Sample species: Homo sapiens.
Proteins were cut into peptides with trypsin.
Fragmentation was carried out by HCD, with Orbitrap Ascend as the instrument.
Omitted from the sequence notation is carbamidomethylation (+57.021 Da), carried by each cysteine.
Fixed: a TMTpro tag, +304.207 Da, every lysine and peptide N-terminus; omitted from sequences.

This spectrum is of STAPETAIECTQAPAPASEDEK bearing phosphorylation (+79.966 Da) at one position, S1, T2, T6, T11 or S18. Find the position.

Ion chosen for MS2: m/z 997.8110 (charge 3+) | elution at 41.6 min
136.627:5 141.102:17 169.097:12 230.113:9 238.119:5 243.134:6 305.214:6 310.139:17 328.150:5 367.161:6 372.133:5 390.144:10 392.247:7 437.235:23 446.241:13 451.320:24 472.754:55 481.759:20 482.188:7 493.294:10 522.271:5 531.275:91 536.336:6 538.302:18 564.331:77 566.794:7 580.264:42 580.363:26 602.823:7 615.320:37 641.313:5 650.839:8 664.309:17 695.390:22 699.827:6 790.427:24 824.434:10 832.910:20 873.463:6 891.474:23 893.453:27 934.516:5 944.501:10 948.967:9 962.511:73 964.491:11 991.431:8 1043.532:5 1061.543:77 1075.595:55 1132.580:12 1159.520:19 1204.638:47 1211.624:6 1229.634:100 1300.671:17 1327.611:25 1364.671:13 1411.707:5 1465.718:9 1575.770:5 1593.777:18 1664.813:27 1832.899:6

Site: S18. Peptide: STAPETAIECTQAPAPAS(ph)EDEK. The assignment to S18 agrees with y7(2+) at 580.264, y9 at 1327.611 and b13 at 1664.813, while the assignment to T11 does not. The fragment evidence, b7 at 962.511, b8 at 1075.595 and b9 at 1204.638, agrees with S18 but not with T6. S18 fits b3 at 564.331, b7 at 962.511 and b8 at 1075.595; the alternative, T2, fails to.

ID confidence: 99%
Ions assigned: 141.102: internal AP-CO | 169.097: internal AP | 230.113: internal TQ | 243.134: internal IE | 305.214: whole tag | 310.139: internal PET-H2O | 328.150: internal PET | 372.133: internal CTQ-H2O | 390.144: internal CTQ | 392.247: b1 | 451.320: y1 | 493.294: b2 | 531.275: y7-H3PO4(2+) | 536.336: a3 | 564.331: b3 | 566.794: y8-H3PO4(2+) | 580.264: y7(2+) | 580.363: y2 | 615.320: y9-H3PO4(2+) | 641.313: internal PETAIE | 650.839: y10-H3PO4(2+) | 664.309: y9(2+) | 695.390: y3 | 699.827: y10(2+) | 790.427: b5 | 824.434: y4 | 873.463: b6-H2O | 891.474: b6 | 893.453: y5-H3PO4 | 934.516: a7 | 944.501: b7-H2O | 962.511: b7 | 964.491: y6-H3PO4 | 991.431: y5 | 1061.543: y7-H3PO4 | 1075.595: b8 | 1132.580: y8-H3PO4 | 1159.520: y7 | 1204.638: b9 | 1229.634: y9-H3PO4 | 1300.671: y10-H3PO4 | 1327.611: y9 | 1364.671: b10 | 1465.718: b11 | 1575.770: b12-H2O | 1593.777: b12 | 1664.813: b13 | 1832.899: b15